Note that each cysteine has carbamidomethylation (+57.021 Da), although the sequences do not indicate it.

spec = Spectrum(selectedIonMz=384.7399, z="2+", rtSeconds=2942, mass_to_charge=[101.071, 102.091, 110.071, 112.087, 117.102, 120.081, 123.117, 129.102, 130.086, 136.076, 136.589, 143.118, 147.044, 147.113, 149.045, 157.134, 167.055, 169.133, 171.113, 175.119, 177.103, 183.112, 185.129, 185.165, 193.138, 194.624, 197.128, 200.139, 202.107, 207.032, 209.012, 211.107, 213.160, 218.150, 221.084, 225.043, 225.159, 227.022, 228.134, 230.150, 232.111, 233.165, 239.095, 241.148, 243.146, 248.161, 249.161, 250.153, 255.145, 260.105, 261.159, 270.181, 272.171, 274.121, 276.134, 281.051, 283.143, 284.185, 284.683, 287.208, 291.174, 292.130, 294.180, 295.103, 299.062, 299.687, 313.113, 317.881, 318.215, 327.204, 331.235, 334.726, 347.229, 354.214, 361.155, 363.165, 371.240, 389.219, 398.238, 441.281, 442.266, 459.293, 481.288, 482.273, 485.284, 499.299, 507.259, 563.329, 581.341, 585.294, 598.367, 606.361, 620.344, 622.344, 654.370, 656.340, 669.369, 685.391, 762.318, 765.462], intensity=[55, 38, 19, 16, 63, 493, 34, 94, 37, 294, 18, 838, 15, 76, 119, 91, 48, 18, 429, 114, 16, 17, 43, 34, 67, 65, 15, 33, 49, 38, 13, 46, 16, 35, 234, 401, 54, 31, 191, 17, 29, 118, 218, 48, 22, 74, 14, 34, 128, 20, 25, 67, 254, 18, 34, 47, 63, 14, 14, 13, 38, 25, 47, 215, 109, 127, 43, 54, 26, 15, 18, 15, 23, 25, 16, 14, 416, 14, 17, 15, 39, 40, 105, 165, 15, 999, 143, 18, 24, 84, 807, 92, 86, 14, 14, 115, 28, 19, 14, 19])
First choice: GLVQVPR (99%)
Formula: C34H61N11O9; Calculated monoisotopic mass: 767.4654 Da; Measured neutral mass: 767.465 Da; Order not fixed by the main ion series: G1-L2
Marked peaks: 101.071 = imm Q; 112.087 = imm R-NH3; 143.118 = a2+; 169.133 = int. VP-CO; 171.113 = b2+; 175.119 = y1+; 185.165 = int. LV-CO; 197.128 = int. VP; 200.139 = int. VQ-CO; 213.160 = int. LV; 228.134 = int. VQ; 250.153 = y4++; 255.145 = y2-NH3+; 270.181 = b3+; 272.171 = y2+; 291.174 = y5-NH3++; 299.687 = y5++; 327.204 = int. VQV; 354.214 = y3-NH3+; 371.240 = y3+; 398.238 = b4+; 481.288 = y4-H2O+; 482.273 = y4-NH3+; 499.299 = y4+; 581.341 = y5-NH3+; 598.367 = y5+

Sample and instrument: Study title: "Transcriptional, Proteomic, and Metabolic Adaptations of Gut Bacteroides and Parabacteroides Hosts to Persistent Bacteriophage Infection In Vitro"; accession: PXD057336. Digestion protease: trypsin. Fragmentation: HCD; instrument: Orbitrap Exploris 480.